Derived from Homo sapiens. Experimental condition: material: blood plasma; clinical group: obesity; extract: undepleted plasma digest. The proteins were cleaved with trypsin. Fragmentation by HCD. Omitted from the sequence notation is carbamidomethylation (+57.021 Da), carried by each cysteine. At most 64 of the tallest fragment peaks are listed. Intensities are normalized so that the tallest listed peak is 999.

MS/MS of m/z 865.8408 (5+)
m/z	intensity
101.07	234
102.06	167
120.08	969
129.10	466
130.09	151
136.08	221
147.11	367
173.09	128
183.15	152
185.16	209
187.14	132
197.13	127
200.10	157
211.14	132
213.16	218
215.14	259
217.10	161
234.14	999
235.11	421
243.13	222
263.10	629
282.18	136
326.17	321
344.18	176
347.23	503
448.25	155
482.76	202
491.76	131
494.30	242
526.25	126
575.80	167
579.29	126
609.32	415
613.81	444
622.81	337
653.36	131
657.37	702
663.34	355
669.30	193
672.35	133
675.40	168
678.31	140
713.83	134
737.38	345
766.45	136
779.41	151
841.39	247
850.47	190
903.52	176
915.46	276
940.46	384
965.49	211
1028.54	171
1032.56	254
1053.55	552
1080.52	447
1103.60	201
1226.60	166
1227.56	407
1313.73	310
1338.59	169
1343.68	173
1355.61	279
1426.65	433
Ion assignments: Q immonium 101.07, E immonium 102.06, F immonium 120.08, y1-H2O+ 129.10, y1-NH3+ 130.09, y1+ 147.11, int TA 173.09, int VI-CO 185.16, int IT-CO 187.14, int IT-H2O 197.13, int AQ 200.10, int VI 213.16, int IT 215.14, y2+ 234.14, a2+ 235.11, int IE 243.13, b2+ 263.10, int LET-H2O 326.17, int LET 344.18, y3+ 347.23, y4+ 494.30, b10++ 579.29, y5+ 609.32, b11-H2O++ 613.81, b11++ 622.81, int PAKLDQ 653.36, b12-H2O++ 663.34, y11-H2O++ 669.30, b12++ 672.35, y11++ 678.31, y12++ 713.83, y6+ 737.38, b14++ 779.41, y7+ 850.47, b8+ 915.46, y8+ 965.49, b9+ 1028.54, y9+ 1080.52, b11-H2O+ 1226.60, y10+ 1227.56, y11-NH3+ 1338.59, b12+ 1343.68, y11+ 1355.61, y12+ 1426.65
ID: FDPAKLDQIESVITATSANTQLVLETLAQM[Oxidation]DDLQDFLSK
Estimated probability: 0.99
Calculated monoisotopic mass: 4324.1672 Da
Backbone bonds with an ion: 19 of 38